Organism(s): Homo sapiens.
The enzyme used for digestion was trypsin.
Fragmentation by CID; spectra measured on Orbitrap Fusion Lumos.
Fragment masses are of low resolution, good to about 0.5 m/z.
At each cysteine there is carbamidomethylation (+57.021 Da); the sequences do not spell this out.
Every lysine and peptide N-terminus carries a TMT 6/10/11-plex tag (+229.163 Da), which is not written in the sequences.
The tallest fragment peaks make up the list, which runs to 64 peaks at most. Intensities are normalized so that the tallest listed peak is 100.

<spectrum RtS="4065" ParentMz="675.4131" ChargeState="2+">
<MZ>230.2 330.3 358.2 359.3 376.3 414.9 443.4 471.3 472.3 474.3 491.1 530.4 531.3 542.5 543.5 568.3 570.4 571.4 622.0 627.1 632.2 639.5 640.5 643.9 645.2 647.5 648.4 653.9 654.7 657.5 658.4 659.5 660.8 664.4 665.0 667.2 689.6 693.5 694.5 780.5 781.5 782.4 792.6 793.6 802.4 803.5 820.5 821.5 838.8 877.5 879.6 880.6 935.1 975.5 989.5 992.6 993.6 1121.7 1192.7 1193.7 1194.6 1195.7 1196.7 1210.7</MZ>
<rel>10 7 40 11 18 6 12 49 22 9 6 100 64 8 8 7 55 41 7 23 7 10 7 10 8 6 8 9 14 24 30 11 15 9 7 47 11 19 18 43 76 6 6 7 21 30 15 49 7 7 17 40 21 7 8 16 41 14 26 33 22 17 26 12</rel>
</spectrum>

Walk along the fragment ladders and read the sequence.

The precursor is at m/z 675.4131, its charge is 2+, and its neutral mass is 1348.812 Da.

y series, C-terminal end first, starting from the mass of water plus a proton (19.018):
y1 376.3: +357.3 = K(+229.16)
y3 530.4: +154.1 = maybe G + P; order not shown
y4 693.5: +163.1 = Y
y5 780.5: +87.0 = S
y6 879.6: +99.1 = V
y7 992.6: +113.0 = L/I
End of the y ladder to MH+: 357.2 = Q with the terminal +229.16

We read the b series from the N-terminus, starting from a proton (1.007):
b1 358.2: +357.2 = Q with the terminal +229.16
b2 471.3: +113.1 = L/I
b3 570.4: +99.1 = V
b4 657.5: +87.1 = S
b5 820.5: +163.0 = Y
Delta mass, final b ion to full peptide (MH+ minus water): 511.3 = a stretch of undetermined residues

Putting the steps together: QLVSY[154.1]K. This is not a full sequence. Any L could be I.

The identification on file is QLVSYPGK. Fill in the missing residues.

Gap 154.1 -> PG (154.074)
Peptide mass: 1348.812 Da (calculated).

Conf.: firm
Assigned peaks: 330.3 [a1], 358.2 [b1], 376.3 [y1], 443.4 [a2], 471.3 [b2], 530.4 [y3], 542.5 [a3], 570.4 [b3], 639.5 [b4-H2O], 657.5 [b4], 693.5 [y4], 780.5 [y5], 802.4 [b5-H2O], 803.5 [b5-NH3], 820.5 [b5], 879.6 [y6], 975.5 [y7-NH3], 992.6 [y7]